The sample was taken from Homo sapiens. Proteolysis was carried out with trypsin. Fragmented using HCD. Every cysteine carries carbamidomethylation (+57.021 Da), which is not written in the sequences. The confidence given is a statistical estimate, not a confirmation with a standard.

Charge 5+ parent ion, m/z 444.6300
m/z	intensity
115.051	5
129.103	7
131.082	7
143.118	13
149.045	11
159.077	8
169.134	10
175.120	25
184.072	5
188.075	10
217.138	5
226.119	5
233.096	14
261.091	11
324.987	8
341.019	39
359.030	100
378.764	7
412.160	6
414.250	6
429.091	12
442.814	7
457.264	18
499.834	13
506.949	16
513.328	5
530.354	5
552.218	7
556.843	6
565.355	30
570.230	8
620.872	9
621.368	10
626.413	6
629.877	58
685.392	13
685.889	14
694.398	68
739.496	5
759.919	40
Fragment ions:
y11 2+	694.398
y10 2+	629.877
y12 2+	759.919
y9 2+	565.355
y1	175.120
y12 3+	506.949
y11-NH3 2+	685.889
ME-CO internal	233.096
y8 2+	499.834
y11-H2O 2+	685.392
ME internal	261.091
y10-NH3 2+	621.368
y10-H2O 2+	620.872
b2	159.077
b9-H2O	570.230
a2	131.082
y7 2+	442.814
y6 2+	378.764
y9-NH3 2+	556.843
y5-NH3	626.413
y6-NH3	739.496
y4	530.354
GG internal	115.051
y4-NH3	513.328
Best candidate: ASSGGGGGGLMEEMNKLLAKRR (highly likely)
Chemical formula: C90H159N31O30S2
Calculated monoisotopic mass: 2218.1311 Da
Precursor error: -7.8 ppm
Backbone bonds with an ion: 10 of 21